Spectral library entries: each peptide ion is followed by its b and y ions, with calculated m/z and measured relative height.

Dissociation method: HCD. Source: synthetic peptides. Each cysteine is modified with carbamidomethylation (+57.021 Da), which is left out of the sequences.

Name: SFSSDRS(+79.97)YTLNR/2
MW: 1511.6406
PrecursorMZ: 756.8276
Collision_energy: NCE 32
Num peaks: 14
175.119 100 y1
235.108 33 b2
289.162 43 y2
322.140 14 b3
402.246 28 y3
495.232 57 y7(2+)
503.294 49 y4
596.261 20 y9(2+)
639.777 19 y10(2+)
666.357 57 y5
680.300 30 b6
833.355 14 y6
989.456 12 y7
1338.536 16 b11

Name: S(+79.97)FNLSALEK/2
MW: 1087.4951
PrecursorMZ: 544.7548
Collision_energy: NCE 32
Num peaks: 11
147.113 20 y1
276.155 18 y2
315.074 6 b2
387.721 1 y7(2+)
389.239 14 y3
429.117 6 b3
460.277 18 y4
547.309 72 y5
660.393 100 y6
774.436 59 y7
921.504 9 y8

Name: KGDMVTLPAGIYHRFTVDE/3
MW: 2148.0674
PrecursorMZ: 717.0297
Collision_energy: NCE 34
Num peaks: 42
148.060 50 y1
186.124 14 b2
263.087 66 y2
301.151 32 b3
316.657 6 b6(2+)
362.156 6 y3
373.199 3 b7(2+)
421.726 13 b8(2+)
432.191 19 b4
452.220 24 y7(2+)
457.244 9 b9(2+)
485.755 8 b10(2+)
531.260 41 b5
533.751 23 y8(2+)
590.293 5 y9(2+)
610.272 3 y5
618.804 12 y10(2+)
632.307 42 b6
654.323 6 y11(2+)
692.358 2 b13(2+)
702.849 57 y12(2+)
745.391 100 b7
759.391 8 y13(2+)
766.373 32 y6
770.409 6 b14(2+)
809.915 5 y14(2+)
842.444 2 b8
843.943 2 b15(2+)
859.449 3 y15(2+)
894.467 6 b16(2+)
903.432 52 y7
913.481 4 b9
924.969 2 y16(2+)
944.001 2 b17(2+)
970.503 32 b10
1001.514 5 b18(2+)
1010.993 4 y18(2+)
1066.495 51 y8
1083.587 10 b11
1179.579 4 y9
1236.601 8 y10
1246.650 1 b12

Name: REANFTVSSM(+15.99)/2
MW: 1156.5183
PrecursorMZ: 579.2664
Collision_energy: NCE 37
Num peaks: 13
166.053 100 y1
253.085 58 y2
286.151 3 b2
340.117 16 y3
357.188 3 b3
360.177 3 b6(2+)
439.186 1 y4
471.231 20 b4
618.299 21 b5
719.347 38 b6
818.416 23 b7
905.448 17 b8
992.480 5 b9